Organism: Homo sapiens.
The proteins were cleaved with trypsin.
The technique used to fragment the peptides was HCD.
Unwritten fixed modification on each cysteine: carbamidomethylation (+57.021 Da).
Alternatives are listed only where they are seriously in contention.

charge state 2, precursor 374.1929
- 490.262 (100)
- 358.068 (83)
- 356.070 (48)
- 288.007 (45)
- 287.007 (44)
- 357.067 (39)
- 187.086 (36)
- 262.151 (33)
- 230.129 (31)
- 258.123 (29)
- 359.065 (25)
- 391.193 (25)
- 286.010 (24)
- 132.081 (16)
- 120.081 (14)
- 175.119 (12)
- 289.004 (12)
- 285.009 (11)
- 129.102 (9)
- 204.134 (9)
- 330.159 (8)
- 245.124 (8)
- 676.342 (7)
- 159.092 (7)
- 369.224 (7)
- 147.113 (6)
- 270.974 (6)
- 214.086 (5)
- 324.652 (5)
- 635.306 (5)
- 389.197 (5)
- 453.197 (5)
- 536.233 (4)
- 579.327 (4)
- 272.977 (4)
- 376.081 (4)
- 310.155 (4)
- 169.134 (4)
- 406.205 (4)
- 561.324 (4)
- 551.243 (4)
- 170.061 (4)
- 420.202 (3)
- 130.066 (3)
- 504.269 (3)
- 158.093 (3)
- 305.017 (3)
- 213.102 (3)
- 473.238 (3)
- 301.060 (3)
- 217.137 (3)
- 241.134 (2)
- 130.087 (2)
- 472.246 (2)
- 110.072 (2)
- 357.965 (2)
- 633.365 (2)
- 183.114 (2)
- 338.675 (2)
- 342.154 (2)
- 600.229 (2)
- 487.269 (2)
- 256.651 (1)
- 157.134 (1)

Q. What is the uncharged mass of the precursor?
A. 746.371 Da, which is the difference m/z − 1.00728 multiplied by 2.

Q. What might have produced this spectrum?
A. AWVESR
How sure: 0.98

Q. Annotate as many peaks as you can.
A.
* 175.119 = y1
* 262.151 = y2
* 391.193 = y3
* 490.262 = y4
* 676.342 = y5
* 338.675 = y5^2+
* 258.123 = b2
* 158.093 = y1-17
* 245.124 = y2-17
* 473.238 = y4-17
* 330.159 = y5-17^2+
* 230.129 = a2
* 159.092 = imm W

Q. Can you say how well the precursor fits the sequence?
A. The m/z should be 374.1928 in theory, so the error is +0.1 ppm.

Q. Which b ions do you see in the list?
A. b2.

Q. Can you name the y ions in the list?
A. y1, y2, y3, y4 and y5.